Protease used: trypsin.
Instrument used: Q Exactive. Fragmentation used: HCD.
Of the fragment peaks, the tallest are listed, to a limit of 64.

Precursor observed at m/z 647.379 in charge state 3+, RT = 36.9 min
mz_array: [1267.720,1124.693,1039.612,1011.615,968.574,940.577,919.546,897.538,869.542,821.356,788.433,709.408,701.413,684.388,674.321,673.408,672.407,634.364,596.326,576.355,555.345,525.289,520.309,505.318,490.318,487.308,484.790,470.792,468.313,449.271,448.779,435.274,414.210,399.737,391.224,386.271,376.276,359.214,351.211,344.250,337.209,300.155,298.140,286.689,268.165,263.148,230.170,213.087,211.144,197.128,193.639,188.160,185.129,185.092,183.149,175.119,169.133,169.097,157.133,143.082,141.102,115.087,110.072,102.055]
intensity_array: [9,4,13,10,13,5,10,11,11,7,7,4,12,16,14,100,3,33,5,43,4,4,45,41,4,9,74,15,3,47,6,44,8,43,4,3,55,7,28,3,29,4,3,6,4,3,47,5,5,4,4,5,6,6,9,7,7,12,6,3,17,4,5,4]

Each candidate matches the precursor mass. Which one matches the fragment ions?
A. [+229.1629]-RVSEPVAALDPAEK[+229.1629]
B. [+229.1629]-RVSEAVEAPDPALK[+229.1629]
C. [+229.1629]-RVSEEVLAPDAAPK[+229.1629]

A, namely [+229.1629]-RVSEPVAALDPAEK[+229.1629]. A count of matched b and y ions gives 20 for A, 10 for B and 7 for C.

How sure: firm, 99%
Annotated peaks: 102.055 [imm(E)] | 115.087 [internal-AA-CO] | 141.102 [internal-PA-CO] | 143.082 [internal-AA] | 157.133 [internal-AL-CO] | 169.097 [internal-PA] | 169.133 [internal-PV-CO] | 185.092 [internal-DP-CO] | 185.129 [internal-AL] | 193.639 [b1^2] | 197.128 [internal-PV] | 213.087 [internal-DP] | 230.170 [intact tag] | 268.165 [internal-PVA] | 286.689 [b3^2] | 298.140 [internal-PAE] | 300.155 [internal-ALD] | 337.209 [y4^2] | 351.211 [b4^2] | 376.276 [y1] | 386.271 [b1] | 391.224 [b5-NH3^2] | 399.737 [b5^2] | 449.271 [b6^2] | 468.313 [b2-NH3] | 484.790 [b7^2] | 487.308 [y2-H2O] | 505.318 [y2] | 520.309 [b8^2] | 555.345 [b3-NH3] | 576.355 [y3] | 634.364 [b10^2] | 673.408 [y4] | 684.388 [b4-NH3] | 701.413 [b4] | 709.408 [b12-H2O^2] | 788.433 [y5] | 869.542 [a6] | 897.538 [b6] | 940.577 [a7] | 968.574 [b7] | 1011.615 [a8] | 1039.612 [b8] | 1267.720 [b10]